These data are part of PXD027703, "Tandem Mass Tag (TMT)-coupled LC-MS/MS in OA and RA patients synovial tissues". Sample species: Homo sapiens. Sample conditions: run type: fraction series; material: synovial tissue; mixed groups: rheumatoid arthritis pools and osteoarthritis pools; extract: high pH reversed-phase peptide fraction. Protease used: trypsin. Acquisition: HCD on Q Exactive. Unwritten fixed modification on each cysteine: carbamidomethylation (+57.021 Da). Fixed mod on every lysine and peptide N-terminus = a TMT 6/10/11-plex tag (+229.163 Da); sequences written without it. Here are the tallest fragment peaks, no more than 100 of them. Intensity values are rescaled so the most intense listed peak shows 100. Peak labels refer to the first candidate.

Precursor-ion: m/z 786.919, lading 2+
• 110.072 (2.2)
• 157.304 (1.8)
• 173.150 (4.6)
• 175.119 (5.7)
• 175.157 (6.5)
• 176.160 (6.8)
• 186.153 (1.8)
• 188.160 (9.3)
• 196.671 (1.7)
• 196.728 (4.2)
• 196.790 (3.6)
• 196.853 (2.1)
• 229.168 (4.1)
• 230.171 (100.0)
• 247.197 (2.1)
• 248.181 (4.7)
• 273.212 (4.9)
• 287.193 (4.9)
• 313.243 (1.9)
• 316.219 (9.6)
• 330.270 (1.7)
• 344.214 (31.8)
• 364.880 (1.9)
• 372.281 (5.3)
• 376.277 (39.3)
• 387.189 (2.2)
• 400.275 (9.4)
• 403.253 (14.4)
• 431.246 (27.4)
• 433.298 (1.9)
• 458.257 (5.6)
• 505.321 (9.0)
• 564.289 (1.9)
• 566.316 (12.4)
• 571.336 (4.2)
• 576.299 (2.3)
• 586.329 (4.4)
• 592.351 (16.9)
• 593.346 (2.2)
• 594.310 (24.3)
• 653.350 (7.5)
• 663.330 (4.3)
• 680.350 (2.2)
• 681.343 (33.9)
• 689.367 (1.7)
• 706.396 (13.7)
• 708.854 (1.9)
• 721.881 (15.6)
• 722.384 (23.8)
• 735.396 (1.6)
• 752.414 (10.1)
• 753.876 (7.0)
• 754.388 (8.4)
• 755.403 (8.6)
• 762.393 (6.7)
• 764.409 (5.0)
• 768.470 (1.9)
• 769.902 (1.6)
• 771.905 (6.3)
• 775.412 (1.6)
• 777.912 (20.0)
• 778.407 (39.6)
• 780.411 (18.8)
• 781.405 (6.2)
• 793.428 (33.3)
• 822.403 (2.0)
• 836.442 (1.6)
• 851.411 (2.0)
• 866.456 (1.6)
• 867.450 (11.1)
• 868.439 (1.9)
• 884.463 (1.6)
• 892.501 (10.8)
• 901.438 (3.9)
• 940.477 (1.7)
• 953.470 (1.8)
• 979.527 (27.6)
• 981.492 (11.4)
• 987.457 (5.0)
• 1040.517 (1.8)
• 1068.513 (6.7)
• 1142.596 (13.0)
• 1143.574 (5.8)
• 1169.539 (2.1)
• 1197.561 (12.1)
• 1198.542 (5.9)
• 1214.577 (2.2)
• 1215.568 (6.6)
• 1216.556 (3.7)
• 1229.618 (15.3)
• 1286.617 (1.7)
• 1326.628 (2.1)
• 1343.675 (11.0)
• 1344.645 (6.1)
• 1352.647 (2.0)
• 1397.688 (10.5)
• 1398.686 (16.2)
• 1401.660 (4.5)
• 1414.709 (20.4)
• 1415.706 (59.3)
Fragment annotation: 376.277 [y1], 505.321 [y2], 592.351 [y3], 706.396 [y4], 793.428 [y5], 892.501 [y6], 979.527 [y7], 1142.596 [y8], 1229.618 [y9], 344.214 [b1], 431.246 [b2], 594.310 [b3], 681.343 [b4], 780.411 [b5], 867.450 [b6], 981.492 [b7], 1068.513 [b8], 1197.561 [b9], 689.367 [y4-NH3], 775.412 [y5-H2O], 576.299 [b3-H2O], 663.330 [b4-H2O], 762.393 [b5-H2O], 316.219 [a1], 403.253 [a2], 566.316 [a3], 653.350 [a4], 752.414 [a5], 777.912 [p-H2O++], 778.407 [p-NH3++], 230.171 [tag ion]
Candidate: NSYSVSNSEK
P(correct): 99%
Mods: only the fixed ones
Chemical formula: C61[13C]8H111N15[15N]2O24
Cleavages seen: 9 of 9
Source protein: Cathepsin B (CTSB, P07858)
Location: 228-237
Neutral mass: 1571.823 Da